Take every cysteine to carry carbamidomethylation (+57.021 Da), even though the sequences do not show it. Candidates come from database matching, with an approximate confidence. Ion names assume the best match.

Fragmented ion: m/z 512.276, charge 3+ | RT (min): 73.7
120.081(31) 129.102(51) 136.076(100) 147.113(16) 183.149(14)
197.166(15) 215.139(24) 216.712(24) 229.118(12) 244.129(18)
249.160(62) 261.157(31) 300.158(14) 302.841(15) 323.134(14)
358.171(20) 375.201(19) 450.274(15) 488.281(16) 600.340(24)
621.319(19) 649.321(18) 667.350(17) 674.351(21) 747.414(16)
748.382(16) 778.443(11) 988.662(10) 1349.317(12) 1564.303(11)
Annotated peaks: y1 +K = 147.113; y2 +N = 261.157; y3 +N = 375.201; y4 +I = 488.281; y6 +DA = 674.351; b5 = 649.321; b6 +V = 748.382; y1-H2O = 129.102; y2-NH3 = 244.129; y3-NH3 = 358.171; int(LD) = 229.118; int(LDA) = 300.158; immonium Y = 136.076
Peptide: KEDYLVLDAINNK, probability 0.99
Chemical formula: C68H111N17O23
Monoisotopic mass: 1533.8039 Da
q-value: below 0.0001
Species: Proteus mirabilis
Neutral mass: 1533.806 Da

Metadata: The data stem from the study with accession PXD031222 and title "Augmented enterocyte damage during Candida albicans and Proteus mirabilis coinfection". Species listed for the study: Candida albicans and Proteus mirabilis HI4320. Sample details: strain: HI4320; medium: KBM cell culture medium; treatment: none (unconditioned medium); time: 5 h. Digestion: trypsin. The mass spectrometer was Q Exactive HF.